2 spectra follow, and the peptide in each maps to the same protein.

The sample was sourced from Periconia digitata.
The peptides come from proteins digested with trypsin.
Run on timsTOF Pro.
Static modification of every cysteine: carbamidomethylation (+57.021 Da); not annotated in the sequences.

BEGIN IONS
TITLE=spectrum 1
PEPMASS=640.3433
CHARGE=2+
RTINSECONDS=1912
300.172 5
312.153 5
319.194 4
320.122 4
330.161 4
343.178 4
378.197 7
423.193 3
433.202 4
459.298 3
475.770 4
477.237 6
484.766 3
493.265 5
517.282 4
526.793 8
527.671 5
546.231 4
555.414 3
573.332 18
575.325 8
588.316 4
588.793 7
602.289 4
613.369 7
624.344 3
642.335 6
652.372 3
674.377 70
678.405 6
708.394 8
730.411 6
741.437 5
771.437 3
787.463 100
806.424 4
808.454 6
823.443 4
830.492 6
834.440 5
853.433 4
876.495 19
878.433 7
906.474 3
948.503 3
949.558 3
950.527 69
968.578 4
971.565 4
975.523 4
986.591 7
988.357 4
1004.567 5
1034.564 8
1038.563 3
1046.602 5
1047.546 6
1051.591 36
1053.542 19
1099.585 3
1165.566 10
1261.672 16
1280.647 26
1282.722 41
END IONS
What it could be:
  DITYLTNLGAAK: 99%
Interpreted peaks: 459.30 y5 | 573.33 y6 | 674.38 y7 | 787.46 y8 | 950.53 y9 | 475.77 y9(2+) | 1051.59 y10 | 330.16 b3 | 1034.56 y10-NH3 | 517.28 y10-H2O(2+) | 312.15 b3-H2O

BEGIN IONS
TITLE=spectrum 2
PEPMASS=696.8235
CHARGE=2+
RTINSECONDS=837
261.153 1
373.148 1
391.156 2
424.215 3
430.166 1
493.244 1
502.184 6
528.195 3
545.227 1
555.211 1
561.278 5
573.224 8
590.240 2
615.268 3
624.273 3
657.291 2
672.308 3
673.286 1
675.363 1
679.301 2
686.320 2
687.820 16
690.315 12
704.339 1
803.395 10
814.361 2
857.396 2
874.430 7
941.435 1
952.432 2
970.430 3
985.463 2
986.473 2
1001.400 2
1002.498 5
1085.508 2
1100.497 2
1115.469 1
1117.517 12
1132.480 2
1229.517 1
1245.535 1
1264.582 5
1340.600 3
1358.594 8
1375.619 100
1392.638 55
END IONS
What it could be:
  QFDQAIEHYNK: 99%
Interpreted peaks: 261.15 y2 | 424.22 y3 | 561.28 y4 | 690.32 y5 | 803.40 y6 | 874.43 y7 | 1002.50 y8 | 1117.52 y9 | 1264.58 y10 | 391.16 b3 | 1132.48 b9 | 672.31 y5-H2O | 673.29 y5-NH3 | 857.40 y7-NH3 | 985.46 y8-NH3 | 1100.50 y9-NH3 | 373.15 b3-H2O | 502.18 b4-NH3 | 573.22 b5-NH3 | 814.36 b7-H2O | 1115.47 b9-NH3 | 1229.52 b10-NH3 | 687.82 prec-H2O(2+) | 1392.64 prec | 430.17 int(EHY) | 986.47 y8-NH3 M+1

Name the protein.
STI1 domain-containing protein (PDIGIT_LOCUS7499, A0A9W4UFL4).

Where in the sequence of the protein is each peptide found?
QFDQAIEHYNK (272-282), DITYLTNLGAAK (289-300).

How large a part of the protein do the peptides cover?
Of the 580 residues in the protein, the peptides cover 23, or 4%.